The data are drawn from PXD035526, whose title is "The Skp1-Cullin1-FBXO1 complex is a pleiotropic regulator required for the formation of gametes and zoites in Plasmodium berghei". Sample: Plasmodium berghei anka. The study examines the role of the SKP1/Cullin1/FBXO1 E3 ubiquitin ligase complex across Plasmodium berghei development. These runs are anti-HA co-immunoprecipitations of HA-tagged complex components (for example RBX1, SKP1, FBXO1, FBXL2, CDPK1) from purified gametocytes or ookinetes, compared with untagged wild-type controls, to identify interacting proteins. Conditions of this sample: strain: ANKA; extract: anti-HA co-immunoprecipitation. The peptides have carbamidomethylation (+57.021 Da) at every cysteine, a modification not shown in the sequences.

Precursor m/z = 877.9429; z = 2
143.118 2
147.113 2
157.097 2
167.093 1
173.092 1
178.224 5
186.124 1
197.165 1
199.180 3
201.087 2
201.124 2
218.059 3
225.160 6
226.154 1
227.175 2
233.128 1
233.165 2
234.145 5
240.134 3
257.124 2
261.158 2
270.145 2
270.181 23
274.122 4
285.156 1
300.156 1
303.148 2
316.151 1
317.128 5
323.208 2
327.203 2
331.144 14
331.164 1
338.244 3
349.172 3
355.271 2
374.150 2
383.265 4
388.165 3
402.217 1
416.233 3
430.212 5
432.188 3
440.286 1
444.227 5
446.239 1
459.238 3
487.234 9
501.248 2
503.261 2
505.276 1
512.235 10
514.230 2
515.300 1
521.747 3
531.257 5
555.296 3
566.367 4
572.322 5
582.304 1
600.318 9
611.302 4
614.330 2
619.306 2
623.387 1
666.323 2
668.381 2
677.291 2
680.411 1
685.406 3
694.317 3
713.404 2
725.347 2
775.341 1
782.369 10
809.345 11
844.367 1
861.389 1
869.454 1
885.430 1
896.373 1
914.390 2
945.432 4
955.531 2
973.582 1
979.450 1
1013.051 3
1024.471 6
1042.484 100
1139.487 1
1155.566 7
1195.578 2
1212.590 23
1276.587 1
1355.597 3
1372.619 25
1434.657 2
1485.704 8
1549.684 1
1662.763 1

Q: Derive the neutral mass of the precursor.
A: Computed: 1753.871 Da. Method: (m/z − 1.00728) × 2.

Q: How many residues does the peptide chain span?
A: The peptide has 16 residues.

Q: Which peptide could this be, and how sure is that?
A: GVIICGLPYGNVYDSK
Posterior probability: 0.99
Lower-ranked matches: n/a

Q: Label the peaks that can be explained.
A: y1 147.11 | y2 234.15 | y3 349.17 | y4 512.24 | y5 611.30 | y6 725.35 | y7 782.37 | y8 945.43 | y9 1042.48 | y9^2 521.75 | y10 1155.57 | y11 1212.59 | y12 1372.62 | y13 1485.70 | b2 157.10 | b3 270.18 | b4 383.27 | b6 600.32 | b7 713.40 | y3-18 331.16 | y9-18 1024.47 | y12-17 1355.60 | b6-18 582.30 | a4 355.27 | a6 572.32 | a7 685.41 | int. II-28 199.18 | int. CG 218.06 | int. II 227.18 | int. IC 274.12 | int. ICG 331.14 | int. PYGN 432.19 | int. IICG 444.23 | int. PYGNV 531.26 | int. PYGNVY 694.32